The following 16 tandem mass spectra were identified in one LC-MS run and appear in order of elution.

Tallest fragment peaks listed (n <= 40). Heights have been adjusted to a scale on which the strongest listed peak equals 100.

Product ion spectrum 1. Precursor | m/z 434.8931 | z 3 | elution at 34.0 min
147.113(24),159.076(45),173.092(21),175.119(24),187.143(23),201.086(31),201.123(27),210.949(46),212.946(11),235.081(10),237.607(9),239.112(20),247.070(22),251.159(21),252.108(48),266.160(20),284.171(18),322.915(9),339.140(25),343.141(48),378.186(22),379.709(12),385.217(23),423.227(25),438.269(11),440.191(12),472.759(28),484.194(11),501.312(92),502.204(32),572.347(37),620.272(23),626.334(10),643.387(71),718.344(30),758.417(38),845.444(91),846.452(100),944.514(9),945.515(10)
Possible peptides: {"ASAEVSDAAPTKR": "high"}
Mods: none
Calculated monoisotopic mass: 1301.6575 Da
Error: -0.1 ppm
Bonds covered: 8 of 12
Measured neutral mass: 1301.657 Da
Order not fixed by the main ion series: A1-S2, A3-E4, P10-K12
Peak labels:
147.113(24) [unassigned],159.076(45) [b2],173.092(21) [int AE-CO],175.119(24) [y1],187.143(23) [unassigned],201.086(31) [int AE],201.123(27) [unassigned],210.949(46) [unassigned],212.946(11) [unassigned],235.081(10) [unassigned],237.607(9) [unassigned],239.112(20) [unassigned],247.070(22) [unassigned],251.159(21) [y4++],252.108(48) [unassigned],266.160(20) [unassigned],284.171(18) [unassigned],322.915(9) [unassigned],339.140(25) [unassigned],343.141(48) [unassigned],378.186(22) [unassigned],379.709(12) [y7++],385.217(23) [unassigned],423.227(25) [y8++],438.269(11) [unassigned],440.191(12) [unassigned],472.759(28) [y9++],484.194(11) [unassigned],501.312(92) [y4],502.204(32) [unassigned],572.347(37) [y5],620.272(23) [unassigned],626.334(10) [unassigned],643.387(71) [y6],718.344(30) [unassigned],758.417(38) [y7],845.444(91) [y8],846.452(100) [unassigned],944.514(9) [y9],945.515(10) [y9 M+1]

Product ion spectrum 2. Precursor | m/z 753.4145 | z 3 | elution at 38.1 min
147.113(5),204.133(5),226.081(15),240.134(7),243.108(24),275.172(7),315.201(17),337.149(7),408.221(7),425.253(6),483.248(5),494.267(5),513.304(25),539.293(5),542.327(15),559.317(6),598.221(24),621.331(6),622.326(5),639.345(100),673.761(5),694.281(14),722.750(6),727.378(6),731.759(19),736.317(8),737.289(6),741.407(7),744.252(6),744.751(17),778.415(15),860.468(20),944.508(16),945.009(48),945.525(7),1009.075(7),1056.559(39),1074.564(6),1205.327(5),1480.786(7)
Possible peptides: {"NQKPAPAAPAQKPGTSTAPAVAGK": "fairly high"}
Mods: none
Calculated monoisotopic mass: 2257.2179 Da
Error: +1.7 ppm
Bonds covered: 10 of 23
Measured neutral mass: 2257.222 Da
Order not fixed by the main ion series: N1-Q2, P4-A5, P6-A8, P9-Q11, P13-A18, P19-V21
Peak labels:
147.113(5) [y1],204.133(5) [y2],226.081(15) [b2-NH3],240.134(7) [int APA],243.108(24) [b2],275.172(7) [y3],315.201(17) [unassigned],337.149(7) [unassigned],408.221(7) [int PAPAA],425.253(6) [unassigned],483.248(5) [unassigned],494.267(5) [unassigned],513.304(25) [unassigned],539.293(5) [b5],542.327(15) [y6],559.317(6) [unassigned],598.221(24) [unassigned],621.331(6) [unassigned],622.326(5) [unassigned],639.345(100) [unassigned],673.761(5) [unassigned],694.281(14) [unassigned],722.750(6) [unassigned],727.378(6) [unassigned],731.759(19) [unassigned],736.317(8) [unassigned],737.289(6) [unassigned],741.407(7) [unassigned],744.252(6) [unassigned],744.751(17) [unassigned],778.415(15) [b8],860.468(20) [y19++],944.508(16) [y21++],945.009(48) [unassigned],945.525(7) [unassigned],1009.075(7) [unassigned],1056.559(39) [y12],1074.564(6) [b11],1205.327(5) [unassigned],1480.786(7) [y16]

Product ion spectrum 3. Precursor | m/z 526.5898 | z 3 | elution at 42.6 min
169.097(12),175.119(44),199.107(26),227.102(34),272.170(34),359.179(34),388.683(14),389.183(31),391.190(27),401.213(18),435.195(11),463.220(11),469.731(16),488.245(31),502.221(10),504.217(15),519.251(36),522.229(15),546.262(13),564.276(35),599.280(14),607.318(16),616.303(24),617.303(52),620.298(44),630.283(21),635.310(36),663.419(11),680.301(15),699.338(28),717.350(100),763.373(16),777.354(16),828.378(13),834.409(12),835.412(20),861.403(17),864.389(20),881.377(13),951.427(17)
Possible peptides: {"APEHSIPEPTQTDR": "high"}
Mods: none
Calculated monoisotopic mass: 1576.7481 Da
Error: -0.4 ppm
Bonds covered: 9 of 13
Measured neutral mass: 1576.748 Da
Order not fixed by the main ion series: A1-P2, E3-H4, P7-E8, T12-D13
Peak labels:
169.097(12) [b2],175.119(44) [y1],199.107(26) [int PT],227.102(34) [int PE],272.170(34) [unassigned],359.179(34) [y6++],388.683(14) [unassigned],389.183(31) [unassigned],391.190(27) [y3],401.213(18) [unassigned],435.195(11) [b4],463.220(11) [y8-H2O++],469.731(16) [unassigned],488.245(31) [unassigned],502.221(10) [y4-NH3],504.217(15) [b5-H2O],519.251(36) [y4],522.229(15) [b5],546.262(13) [unassigned],564.276(35) [int PEHSI],599.280(14) [unassigned],607.318(16) [a6],616.303(24) [unassigned],617.303(52) [b6-H2O],620.298(44) [y5],630.283(21) [unassigned],635.310(36) [b6],663.419(11) [unassigned],680.301(15) [unassigned],699.338(28) [y6-H2O],717.350(100) [y6],763.373(16) [unassigned],777.354(16) [unassigned],828.378(13) [y7-H2O],834.409(12) [unassigned],835.412(20) [unassigned],861.403(17) [b8],864.389(20) [unassigned],881.377(13) [unassigned],951.427(17) [unassigned]

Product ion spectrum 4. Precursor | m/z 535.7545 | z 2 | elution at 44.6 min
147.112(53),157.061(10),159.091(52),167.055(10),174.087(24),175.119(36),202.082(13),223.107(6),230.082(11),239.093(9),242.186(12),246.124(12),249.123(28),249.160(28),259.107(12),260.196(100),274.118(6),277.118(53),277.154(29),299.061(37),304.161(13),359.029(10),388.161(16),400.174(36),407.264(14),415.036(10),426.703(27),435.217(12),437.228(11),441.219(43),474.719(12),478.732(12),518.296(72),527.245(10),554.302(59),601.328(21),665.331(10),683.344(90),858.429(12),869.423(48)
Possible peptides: {"NSWELHER": "high"}
Mods: none
Calculated monoisotopic mass: 1069.4941 Da
Error: +0.3 ppm
Bonds covered: 7 of 7
Measured neutral mass: 1069.494 Da
Order not fixed by the main ion series: none
Peak labels:
147.112(53) [unassigned],157.061(10) [unassigned],159.091(52) [W immonium],167.055(10) [unassigned],174.087(24) [a2],175.119(36) [y1],202.082(13) [b2],223.107(6) [unassigned],230.082(11) [unassigned],239.093(9) [unassigned],242.186(12) [unassigned],246.124(12) [int SW-CO],249.123(28) [unassigned],249.160(28) [unassigned],259.107(12) [unassigned],260.196(100) [unassigned],274.118(6) [int SW],277.118(53) [unassigned],277.154(29) [unassigned],299.061(37) [unassigned],304.161(13) [y2],359.029(10) [unassigned],388.161(16) [b3],400.174(36) [unassigned],407.264(14) [unassigned],415.036(10) [unassigned],426.703(27) [y6-NH3++],435.217(12) [y6++],437.228(11) [unassigned],441.219(43) [y3],474.719(12) [unassigned],478.732(12) [y7++],518.296(72) [unassigned],527.245(10) [precursor-NH3++],554.302(59) [y4],601.328(21) [unassigned],665.331(10) [y5-H2O],683.344(90) [y5],858.429(12) [unassigned],869.423(48) [y6]

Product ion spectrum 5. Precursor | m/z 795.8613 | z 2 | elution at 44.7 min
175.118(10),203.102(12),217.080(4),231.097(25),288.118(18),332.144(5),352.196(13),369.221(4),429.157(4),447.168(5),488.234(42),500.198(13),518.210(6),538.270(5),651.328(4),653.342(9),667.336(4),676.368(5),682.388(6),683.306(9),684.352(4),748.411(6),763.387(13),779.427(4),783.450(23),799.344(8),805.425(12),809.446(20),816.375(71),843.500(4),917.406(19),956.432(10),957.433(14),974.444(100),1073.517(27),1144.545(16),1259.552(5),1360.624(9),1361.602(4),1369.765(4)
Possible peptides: {"TETDAVGTPQNNGMR": "high"}
Mods: none
Calculated monoisotopic mass: 1589.7104 Da
Error: -1.5 ppm
Bonds covered: 7 of 14
Measured neutral mass: 1589.708 Da
Order not fixed by the main ion series: T1-E2, G7-T8, P9-M14
Peak labels:
175.118(10) [y1],203.102(12) [a2],217.080(4) [int TD],231.097(25) [b2],288.118(18) [int TDA],332.144(5) [b3],352.196(13) [unassigned],369.221(4) [unassigned],429.157(4) [b4-H2O],447.168(5) [b4],488.234(42) [unassigned],500.198(13) [b5-H2O],518.210(6) [b5],538.270(5) [unassigned],651.328(4) [unassigned],653.342(9) [unassigned],667.336(4) [unassigned],676.368(5) [unassigned],682.388(6) [unassigned],683.306(9) [unassigned],684.352(4) [unassigned],748.411(6) [unassigned],763.387(13) [unassigned],779.427(4) [unassigned],783.450(23) [unassigned],799.344(8) [y7-NH3],805.425(12) [unassigned],809.446(20) [unassigned],816.375(71) [y7],843.500(4) [unassigned],917.406(19) [unassigned],956.432(10) [y9-H2O],957.433(14) [unassigned],974.444(100) [y9],1073.517(27) [y10],1144.545(16) [y11],1259.552(5) [unassigned],1360.624(9) [y13],1361.602(4) [unassigned],1369.765(4) [unassigned]

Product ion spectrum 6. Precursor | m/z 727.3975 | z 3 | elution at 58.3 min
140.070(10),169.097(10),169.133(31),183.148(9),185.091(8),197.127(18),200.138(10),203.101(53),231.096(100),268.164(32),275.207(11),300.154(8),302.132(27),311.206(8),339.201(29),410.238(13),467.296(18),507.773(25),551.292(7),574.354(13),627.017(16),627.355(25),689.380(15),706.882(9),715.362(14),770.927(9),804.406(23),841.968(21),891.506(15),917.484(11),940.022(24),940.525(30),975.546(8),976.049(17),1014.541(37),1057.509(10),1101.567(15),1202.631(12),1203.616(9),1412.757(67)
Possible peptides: {"TEAPVAAKPLTSPLDDAEVKK": "high"}
Mods: none
Calculated monoisotopic mass: 2179.1736 Da
Error: -1.3 ppm
Bonds covered: 14 of 20
Measured neutral mass: 2179.171 Da
Order not fixed by the main ion series: T1-E2, P9-L10, A17-V19
Peak labels:
140.070(10) [unassigned],169.097(10) [int AP],169.133(31) [int PV-CO],183.148(9) [unassigned],185.091(8) [int SP],197.127(18) [int PV],200.138(10) [int AK],203.101(53) [a2],231.096(100) [b2],268.164(32) [int APV],275.207(11) [y2],300.154(8) [int AEV],302.132(27) [b3],311.206(8) [unassigned],339.201(29) [int APVA],410.238(13) [unassigned],467.296(18) [int PVAAK],507.773(25) [y9++],551.292(7) [y10++],574.354(13) [y5],627.017(16) [y18+++],627.355(25) [y18+++ M+1],689.380(15) [y6],706.882(9) [y13++],715.362(14) [unassigned],770.927(9) [y14++],804.406(23) [y7],841.968(21) [y16++],891.506(15) [y17++],917.484(11) [y8],940.022(24) [y18++],940.525(30) [y18++ M+1],975.546(8) [y19++],976.049(17) [y19++ M+1],1014.541(37) [y9],1057.509(10) [unassigned],1101.567(15) [y10],1202.631(12) [y11],1203.616(9) [unassigned],1412.757(67) [y13]

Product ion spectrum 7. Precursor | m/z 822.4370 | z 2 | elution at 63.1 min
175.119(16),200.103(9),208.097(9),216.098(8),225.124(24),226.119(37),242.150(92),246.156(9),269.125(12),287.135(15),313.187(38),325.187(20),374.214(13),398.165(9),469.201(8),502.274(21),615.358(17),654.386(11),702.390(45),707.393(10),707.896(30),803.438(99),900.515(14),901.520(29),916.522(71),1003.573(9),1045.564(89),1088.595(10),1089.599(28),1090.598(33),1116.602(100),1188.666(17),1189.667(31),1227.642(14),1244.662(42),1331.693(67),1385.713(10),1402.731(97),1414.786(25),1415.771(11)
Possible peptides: {"LQASQAEITSLQQAR": "high"}
Mods: none
Calculated monoisotopic mass: 1642.8638 Da
Error: -2.7 ppm
Bonds covered: 13 of 14
Measured neutral mass: 1642.859 Da
Order not fixed by the main ion series: L1-Q2
Peak labels:
175.119(16) [y1],200.103(9) [int QA],208.097(9) [unassigned],216.098(8) [int SQ],225.124(24) [b2-NH3],226.119(37) [unassigned],242.150(92) [b2],246.156(9) [y2],269.125(12) [int QAS-H2O],287.135(15) [int QAS],313.187(38) [b3],325.187(20) [unassigned],374.214(13) [y3],398.165(9) [unassigned],469.201(8) [unassigned],502.274(21) [y4],615.358(17) [y5],654.386(11) [unassigned],702.390(45) [y6],707.393(10) [unassigned],707.896(30) [unassigned],803.438(99) [y7],900.515(14) [unassigned],901.520(29) [unassigned],916.522(71) [y8],1003.573(9) [unassigned],1045.564(89) [y9],1088.595(10) [unassigned],1089.599(28) [unassigned],1090.598(33) [unassigned],1116.602(100) [y10],1188.666(17) [unassigned],1189.667(31) [unassigned],1227.642(14) [y11-NH3],1244.662(42) [y11],1331.693(67) [y12],1385.713(10) [y13-NH3],1402.731(97) [y13],1414.786(25) [unassigned],1415.771(11) [unassigned]

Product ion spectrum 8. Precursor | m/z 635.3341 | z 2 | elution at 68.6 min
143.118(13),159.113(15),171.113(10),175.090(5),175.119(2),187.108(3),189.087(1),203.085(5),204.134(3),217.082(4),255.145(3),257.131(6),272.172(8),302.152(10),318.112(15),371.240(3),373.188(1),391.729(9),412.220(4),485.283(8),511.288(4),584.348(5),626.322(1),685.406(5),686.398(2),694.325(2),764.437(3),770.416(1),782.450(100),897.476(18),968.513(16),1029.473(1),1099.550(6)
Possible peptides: {"GIMADPTVNVPR": "high"}
Mods: none
Calculated monoisotopic mass: 1268.6547 Da
Error: -0.8 ppm
Bonds covered: 9 of 11
Measured neutral mass: 1268.654 Da
Order not fixed by the main ion series: G1-I2, P6-T7
Peak labels:
143.118(13) [a2],159.113(15) [unassigned],171.113(10) [b2],175.090(5) [int MA-CO],175.119(2) [y1],187.108(3) [unassigned],189.087(1) [unassigned],203.085(5) [int MA],204.134(3) [unassigned],217.082(4) [unassigned],255.145(3) [y2-NH3],257.131(6) [unassigned],272.172(8) [y2],302.152(10) [b3],318.112(15) [int MAD],371.240(3) [y3],373.188(1) [b4],391.729(9) [y7++],412.220(4) [int PTVN],485.283(8) [y4],511.288(4) [int PTVNV],584.348(5) [y5],626.322(1) [precursor-H2O++],685.406(5) [unassigned],686.398(2) [unassigned],694.325(2) [unassigned],764.437(3) [y7-H2O],770.416(1) [unassigned],782.450(100) [y7],897.476(18) [y8],968.513(16) [y9],1029.473(1) [unassigned],1099.550(6) [y10]

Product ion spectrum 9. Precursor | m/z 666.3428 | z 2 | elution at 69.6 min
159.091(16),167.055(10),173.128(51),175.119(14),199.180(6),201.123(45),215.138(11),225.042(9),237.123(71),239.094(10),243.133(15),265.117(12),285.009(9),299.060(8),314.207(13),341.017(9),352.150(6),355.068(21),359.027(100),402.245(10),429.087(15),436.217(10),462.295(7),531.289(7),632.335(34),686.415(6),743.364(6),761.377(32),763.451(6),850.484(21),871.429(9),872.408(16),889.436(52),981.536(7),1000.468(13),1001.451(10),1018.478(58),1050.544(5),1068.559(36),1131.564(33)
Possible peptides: {"SLLEQETENLR": "high"}
Mods: none
Calculated monoisotopic mass: 1330.6729 Da
Error: -1.4 ppm
Bonds covered: 8 of 10
Measured neutral mass: 1330.671 Da
Order not fixed by the main ion series: S1-L2, N9-L10
Peak labels:
159.091(16) [unassigned],167.055(10) [unassigned],173.128(51) [a2],175.119(14) [y1],199.180(6) [unassigned],201.123(45) [b2],215.138(11) [int LE-CO],225.042(9) [unassigned],237.123(71) [unassigned],239.094(10) [unassigned],243.133(15) [int LE],265.117(12) [unassigned],285.009(9) [unassigned],299.060(8) [unassigned],314.207(13) [b3],341.017(9) [unassigned],352.150(6) [unassigned],355.068(21) [unassigned],359.027(100) [unassigned],402.245(10) [y3],429.087(15) [unassigned],436.217(10) [y7-H2O++],462.295(7) [unassigned],531.289(7) [y4],632.335(34) [y5],686.415(6) [unassigned],743.364(6) [y6-H2O],761.377(32) [y6],763.451(6) [unassigned],850.484(21) [unassigned],871.429(9) [y7-H2O],872.408(16) [y7-NH3],889.436(52) [y7],981.536(7) [unassigned],1000.468(13) [y8-H2O],1001.451(10) [y8-NH3],1018.478(58) [y8],1050.544(5) [unassigned],1068.559(36) [unassigned],1131.564(33) [y9]

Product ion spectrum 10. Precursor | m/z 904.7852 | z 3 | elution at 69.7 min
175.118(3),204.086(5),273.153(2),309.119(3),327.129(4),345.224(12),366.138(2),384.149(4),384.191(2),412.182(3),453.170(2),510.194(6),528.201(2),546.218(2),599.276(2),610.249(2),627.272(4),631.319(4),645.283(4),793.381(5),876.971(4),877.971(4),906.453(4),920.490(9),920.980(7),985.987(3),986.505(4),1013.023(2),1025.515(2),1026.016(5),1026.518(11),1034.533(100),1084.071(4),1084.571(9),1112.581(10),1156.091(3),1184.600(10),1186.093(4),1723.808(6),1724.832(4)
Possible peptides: {"ESQGSGVPMSGPNLSTTRPIQQDLGR": "fairly high"}
Mods: none
Calculated monoisotopic mass: 2711.3297 Da
Error: +1.5 ppm
Bonds covered: 9 of 25
Measured neutral mass: 2711.334 Da
Order not fixed by the main ion series: E1-Q3, P8-M9, G11-D23, L24-G25
Peak labels:
175.118(3) [y1],204.086(5) [unassigned],273.153(2) [unassigned],309.119(3) [unassigned],327.129(4) [b3-H2O],345.224(12) [y3],366.138(2) [unassigned],384.149(4) [b4-H2O],384.191(2) [unassigned],412.182(3) [unassigned],453.170(2) [unassigned],510.194(6) [unassigned],528.201(2) [b6-H2O],546.218(2) [b6],599.276(2) [unassigned],610.249(2) [unassigned],627.272(4) [b7-H2O],631.319(4) [unassigned],645.283(4) [b7],793.381(5) [unassigned],876.971(4) [y16++],877.971(4) [unassigned],906.453(4) [unassigned],920.490(9) [y17++],920.980(7) [unassigned],985.987(3) [unassigned],986.505(4) [unassigned],1013.023(2) [unassigned],1025.515(2) [y19-H2O++],1026.016(5) [y19-NH3++],1026.518(11) [y19-NH3++ M+1],1034.533(100) [y19++],1084.071(4) [y20++],1084.571(9) [y20++ M+1],1112.581(10) [y21++],1156.091(3) [y22++],1184.600(10) [y23++],1186.093(4) [unassigned],1723.808(6) [unassigned],1724.832(4) [unassigned]

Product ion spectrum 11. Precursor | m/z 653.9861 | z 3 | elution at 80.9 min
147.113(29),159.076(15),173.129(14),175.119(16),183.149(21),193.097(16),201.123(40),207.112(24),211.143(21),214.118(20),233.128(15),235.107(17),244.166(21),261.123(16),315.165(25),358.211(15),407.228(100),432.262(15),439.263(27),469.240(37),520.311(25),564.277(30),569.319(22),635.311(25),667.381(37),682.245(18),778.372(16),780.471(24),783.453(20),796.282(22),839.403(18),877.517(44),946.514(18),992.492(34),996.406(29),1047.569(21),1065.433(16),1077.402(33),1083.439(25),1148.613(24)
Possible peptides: {"KGEPGPPDCDSPLFLPYK": "high"}
Mods: none
Calculated monoisotopic mass: 1958.9448 Da
Error: -4.2 ppm
Bonds covered: 10 of 17
Measured neutral mass: 1958.936 Da
Order not fixed by the main ion series: K1-E3, P4-G5, P6-D8, C9-D10, P16-Y17
Peak labels:
147.113(29) [y1],159.076(15) [unassigned],173.129(14) [unassigned],175.119(16) [unassigned],183.149(21) [int PL-CO],193.097(16) [unassigned],201.123(40) [unassigned],207.112(24) [unassigned],211.143(21) [int PL],214.118(20) [unassigned],233.128(15) [int PY-CO],235.107(17) [unassigned],244.166(21) [unassigned],261.123(16) [int PY],315.165(25) [b3],358.211(15) [int PLF],407.228(100) [y3],432.262(15) [unassigned],439.263(27) [y7++],469.240(37) [b5],520.311(25) [y4],564.277(30) [unassigned],569.319(22) [unassigned],635.311(25) [unassigned],667.381(37) [y5],682.245(18) [unassigned],778.372(16) [b8],780.471(24) [y6],783.453(20) [unassigned],796.282(22) [unassigned],839.403(18) [unassigned],877.517(44) [y7],946.514(18) [unassigned],992.492(34) [unassigned],996.406(29) [b10],1047.569(21) [unassigned],1065.433(16) [b11-H2O],1077.402(33) [unassigned],1083.439(25) [b11],1148.613(24) [unassigned]

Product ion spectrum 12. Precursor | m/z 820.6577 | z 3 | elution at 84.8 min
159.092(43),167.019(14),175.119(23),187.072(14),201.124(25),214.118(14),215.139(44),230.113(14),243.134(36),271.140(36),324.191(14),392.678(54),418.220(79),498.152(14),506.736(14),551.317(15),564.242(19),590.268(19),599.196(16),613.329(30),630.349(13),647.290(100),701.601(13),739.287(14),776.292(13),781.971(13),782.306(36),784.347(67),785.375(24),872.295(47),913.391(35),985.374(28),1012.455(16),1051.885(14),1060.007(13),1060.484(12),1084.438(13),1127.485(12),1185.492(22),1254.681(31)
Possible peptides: {"NPCGEEDLEGWCDVEHGGDGWR": "fairly high"}
Mods: none
Calculated monoisotopic mass: 2458.9543 Da
Error: -1.2 ppm
Bonds covered: 8 of 21
Measured neutral mass: 2458.951 Da
Order not fixed by the main ion series: N1-C12, G18-D19, G20-W21
Peak labels:
159.092(43) [W immonium],167.019(14) [unassigned],175.119(23) [y1],187.072(14) [int GE],201.124(25) [unassigned],214.118(14) [unassigned],215.139(44) [int LE-CO],230.113(14) [unassigned],243.134(36) [int LE],271.140(36) [unassigned],324.191(14) [unassigned],392.678(54) [y7++],418.220(79) [y3],498.152(14) [unassigned],506.736(14) [y9++],551.317(15) [unassigned],564.242(19) [y10++],590.268(19) [y5],599.196(16) [unassigned],613.329(30) [unassigned],630.349(13) [unassigned],647.290(100) [y6],701.601(13) [unassigned],739.287(14) [unassigned],776.292(13) [unassigned],781.971(13) [unassigned],782.306(36) [unassigned],784.347(67) [y7],785.375(24) [unassigned],872.295(47) [unassigned],913.391(35) [y8],985.374(28) [unassigned],1012.455(16) [y9],1051.885(14) [unassigned],1060.007(13) [unassigned],1060.484(12) [unassigned],1084.438(13) [unassigned],1127.485(12) [y10],1185.492(22) [unassigned],1254.681(31) [unassigned]

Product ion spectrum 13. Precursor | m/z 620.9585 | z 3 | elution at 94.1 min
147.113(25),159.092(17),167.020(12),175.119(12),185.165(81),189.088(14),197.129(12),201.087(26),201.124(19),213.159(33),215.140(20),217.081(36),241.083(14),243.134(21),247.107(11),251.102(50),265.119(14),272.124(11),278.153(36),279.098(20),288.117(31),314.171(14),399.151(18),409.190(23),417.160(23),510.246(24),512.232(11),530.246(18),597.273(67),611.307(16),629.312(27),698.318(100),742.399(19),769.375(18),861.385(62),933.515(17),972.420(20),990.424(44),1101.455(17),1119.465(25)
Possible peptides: {"VISEAELEEYTSTMMK": "high"}
Mods: none
Calculated monoisotopic mass: 1859.8533 Da
Error: +0.2 ppm
Bonds covered: 11 of 15
Measured neutral mass: 1859.854 Da
Order not fixed by the main ion series: V1-I2, S3-E6
Peak labels:
147.113(25) [y1],159.092(17) [unassigned],167.020(12) [unassigned],175.119(12) [unassigned],185.165(81) [a2],189.088(14) [int TS],197.129(12) [unassigned],201.087(26) [int EA],201.124(19) [int IS],213.159(33) [b2],215.140(20) [int EL-CO],217.081(36) [int SE],241.083(14) [unassigned],243.134(21) [int EL],247.107(11) [y4-NH3++],251.102(50) [unassigned],265.119(14) [int YT],272.124(11) [unassigned],278.153(36) [y2],279.098(20) [unassigned],288.117(31) [int SEA],314.171(14) [int AEL],399.151(18) [unassigned],409.190(23) [y3],417.160(23) [int SEAE],510.246(24) [y4],512.232(11) [unassigned],530.246(18) [unassigned],597.273(67) [y5],611.307(16) [b6-H2O],629.312(27) [b6],698.318(100) [y6],742.399(19) [b7],769.375(18) [unassigned],861.385(62) [y7],933.515(17) [unassigned],972.420(20) [y8-H2O],990.424(44) [y8],1101.455(17) [y9-H2O],1119.465(25) [y9]

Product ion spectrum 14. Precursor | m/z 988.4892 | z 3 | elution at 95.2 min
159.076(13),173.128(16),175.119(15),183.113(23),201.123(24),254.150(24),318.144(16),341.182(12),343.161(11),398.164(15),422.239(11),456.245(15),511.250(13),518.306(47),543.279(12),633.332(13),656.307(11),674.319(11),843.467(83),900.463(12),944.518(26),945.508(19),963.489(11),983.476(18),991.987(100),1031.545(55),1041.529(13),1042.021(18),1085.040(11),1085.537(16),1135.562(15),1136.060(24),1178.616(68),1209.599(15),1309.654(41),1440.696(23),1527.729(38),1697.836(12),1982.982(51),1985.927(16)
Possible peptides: {"ISASSTFTSVPSTGLSMMFSTPIDNTKR": "high"}
Mods: none
Calculated monoisotopic mass: 2962.4416 Da
Error: +1.4 ppm
Bonds covered: 16 of 27
Measured neutral mass: 2962.446 Da
Order not fixed by the main ion series: I1-S2, A3-F7, P11-T13, G14-L15, P22-I23, N25-K27
Peak labels:
159.076(13) [int SA],173.128(16) [a2],175.119(15) [y1],183.113(23) [b2-H2O],201.123(24) [b2],254.150(24) [b3-H2O],318.144(16) [unassigned],341.182(12) [b4-H2O],343.161(11) [int IDN],398.164(15) [unassigned],422.239(11) [y7++],456.245(15) [int PSTGL],511.250(13) [unassigned],518.306(47) [y4],543.279(12) [int PSTGLS],633.332(13) [y5],656.307(11) [unassigned],674.319(11) [unassigned],843.467(83) [y7],900.463(12) [unassigned],944.518(26) [y8],945.508(19) [unassigned],963.489(11) [b10-H2O],983.476(18) [y18-NH3++],991.987(100) [y18++],1031.545(55) [y9],1041.529(13) [y19++],1042.021(18) [unassigned],1085.040(11) [y20++],1085.537(16) [y20++ M+1],1135.562(15) [y21++],1136.060(24) [y21++ M+1],1178.616(68) [y10],1209.599(15) [unassigned],1309.654(41) [y11],1440.696(23) [y12],1527.729(38) [y13],1697.836(12) [y15],1982.982(51) [y18],1985.927(16) [unassigned]

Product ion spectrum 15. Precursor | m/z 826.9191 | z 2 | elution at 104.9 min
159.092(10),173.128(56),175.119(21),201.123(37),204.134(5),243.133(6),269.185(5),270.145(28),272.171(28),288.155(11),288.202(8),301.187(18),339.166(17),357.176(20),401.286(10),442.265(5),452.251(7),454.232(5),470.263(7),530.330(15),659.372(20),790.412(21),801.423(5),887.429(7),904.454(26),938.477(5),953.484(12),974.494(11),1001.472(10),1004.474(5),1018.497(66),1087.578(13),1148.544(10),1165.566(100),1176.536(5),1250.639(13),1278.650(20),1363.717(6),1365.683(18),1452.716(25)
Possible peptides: {"SLSSLFNNMEELIR": "high"}
Mods: none
Calculated monoisotopic mass: 1651.8240 Da
Error: -0.2 ppm
Bonds covered: 12 of 13
Measured neutral mass: 1651.824 Da
Order not fixed by the main ion series: S1-L2
Peak labels:
159.092(10) [unassigned],173.128(56) [a2],175.119(21) [y1],201.123(37) [b2],204.134(5) [unassigned],243.133(6) [int EL],269.185(5) [unassigned],270.145(28) [b3-H2O],272.171(28) [unassigned],288.155(11) [b3],288.202(8) [y2],301.187(18) [unassigned],339.166(17) [unassigned],357.176(20) [b4-H2O],401.286(10) [y3],442.265(5) [unassigned],452.251(7) [unassigned],454.232(5) [unassigned],470.263(7) [b5-H2O],530.330(15) [y4],659.372(20) [y5],790.412(21) [y6],801.423(5) [unassigned],887.429(7) [y7-NH3],904.454(26) [y7],938.477(5) [unassigned],953.484(12) [unassigned],974.494(11) [unassigned],1001.472(10) [y8-NH3],1004.474(5) [unassigned],1018.497(66) [y8],1087.578(13) [unassigned],1148.544(10) [y9-NH3],1165.566(100) [y9],1176.536(5) [unassigned],1250.639(13) [unassigned],1278.650(20) [y10],1363.717(6) [unassigned],1365.683(18) [y11],1452.716(25) [y12]

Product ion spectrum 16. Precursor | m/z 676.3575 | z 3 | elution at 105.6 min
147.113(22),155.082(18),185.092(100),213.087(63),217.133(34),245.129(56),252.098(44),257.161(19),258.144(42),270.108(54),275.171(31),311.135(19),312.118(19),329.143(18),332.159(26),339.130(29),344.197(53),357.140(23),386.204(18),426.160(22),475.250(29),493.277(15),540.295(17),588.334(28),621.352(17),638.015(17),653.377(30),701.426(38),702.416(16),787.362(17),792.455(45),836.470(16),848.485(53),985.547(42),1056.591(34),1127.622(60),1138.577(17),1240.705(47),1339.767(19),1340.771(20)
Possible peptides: {"DPGSSPFVIAAHFLLAEQK": "high"}
Mods: none
Calculated monoisotopic mass: 2026.0524 Da
Error: -0.8 ppm
Bonds covered: 16 of 18
Measured neutral mass: 2026.051 Da
Order not fixed by the main ion series: P6-F7, A16-E17
Peak labels:
147.113(22) [y1],155.082(18) [int PG],185.092(100) [a2],213.087(63) [b2],217.133(34) [int PF-CO],245.129(56) [int PF],252.098(44) [b3-H2O],257.161(19) [y2-H2O],258.144(42) [y2-NH3],270.108(54) [b3],275.171(31) [y2],311.135(19) [unassigned],312.118(19) [unassigned],329.143(18) [a4],332.159(26) [int SPF],339.130(29) [b4-H2O],344.197(53) [int PFV],357.140(23) [b4],386.204(18) [y3-H2O],426.160(22) [b5-H2O],475.250(29) [y4],493.277(15) [y8++],540.295(17) [unassigned],588.334(28) [y5],621.352(17) [unassigned],638.015(17) [y18+++],653.377(30) [unassigned],701.426(38) [y6],702.416(16) [unassigned],787.362(17) [b8],792.455(45) [y14++],836.470(16) [unassigned],848.485(53) [y7],985.547(42) [y8],1056.591(34) [y9],1127.622(60) [y10],1138.577(17) [unassigned],1240.705(47) [y11],1339.767(19) [y12],1340.771(20) [y12 M+1]

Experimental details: The analysed material came from Rattus norvegicus. The study asks how the activated GLP-1 receptor in pancreatic beta cells links to mitochondrial remodelling. Anti-FLAG co-immunoprecipitates from rat INS-1 832/3 cells stably expressing SNAP/FLAG-tagged human GLP-1R were analysed by label-free LC-MS/MS to define receptor interactors under vehicle versus brief agonist stimulation. Recorded for this sample: material: beta cell line (insulinoma cells); extract: anti-FLAG co-immunoprecipitate, on-bead tryptic digest. Proteins were proteolysed with trypsin. The fragmentation method was HCD, and the measurements were made on Q Exactive.